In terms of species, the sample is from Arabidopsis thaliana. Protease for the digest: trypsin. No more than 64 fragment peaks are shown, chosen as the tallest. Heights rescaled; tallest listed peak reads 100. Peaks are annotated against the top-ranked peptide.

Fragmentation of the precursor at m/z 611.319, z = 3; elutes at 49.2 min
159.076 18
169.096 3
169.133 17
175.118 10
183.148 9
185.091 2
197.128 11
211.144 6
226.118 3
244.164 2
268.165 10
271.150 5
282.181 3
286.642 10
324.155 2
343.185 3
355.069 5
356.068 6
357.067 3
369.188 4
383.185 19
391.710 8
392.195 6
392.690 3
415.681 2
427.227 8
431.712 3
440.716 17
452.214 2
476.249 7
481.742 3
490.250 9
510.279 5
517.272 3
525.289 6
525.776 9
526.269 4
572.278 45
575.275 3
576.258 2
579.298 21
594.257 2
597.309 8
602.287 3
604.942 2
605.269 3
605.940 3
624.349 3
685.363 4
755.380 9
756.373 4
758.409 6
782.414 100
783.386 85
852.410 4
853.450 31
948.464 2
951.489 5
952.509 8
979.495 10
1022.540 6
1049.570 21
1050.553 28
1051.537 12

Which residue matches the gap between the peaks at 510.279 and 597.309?
The interval measures 87.030 and matches serine (S), residue mass 87.032.

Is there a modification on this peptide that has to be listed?
Yes. Present: carbamidomethylation on E7.

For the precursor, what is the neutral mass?
By the relation M = (m/z − 1.00728) × 3, M is 1830.935 Da.

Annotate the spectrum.
y7 (782.414), y5 (572.278), y8 (853.450), y10 (1049.570), b6-18 (579.298), b7-18(2+) (383.185), int(AS) (159.076), int(PV-28) (169.133), b8(2+) (440.716), int(PV) (197.128), int(PVA) (268.165), b9 (979.495), y1 (175.118), y5(2+) (286.642), int(PL-28) (183.148), b9(2+) (490.250), b10(2+) (525.776), y9 (952.509), y8(2+) (427.227), y7(2+) (391.710), b6 (597.309), b7(2+) (392.195), int(PL) (211.144), y10(2+) (525.289), b5 (510.279), b2 (271.150), y6 (685.363), int(PA) (169.096), y6(2+) (343.185), b9-17(2+) (481.742), b8-18(2+) (431.712), int(APL) (282.181)

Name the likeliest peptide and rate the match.
NRPAASE[Carbamidomethyl]PVAPLPANDR
Chance of being right: 90%
Also possible: none close

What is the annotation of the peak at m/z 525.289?
The peak at m/z 525.289 belongs to y10(2+), i.e. the last 10 residues (PVAPLPANDR), charge 2+.

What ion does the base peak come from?
m/z 782.414, ion y7, the last 7 residues (PLPANDR), charge 1+.

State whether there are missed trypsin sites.
It has none.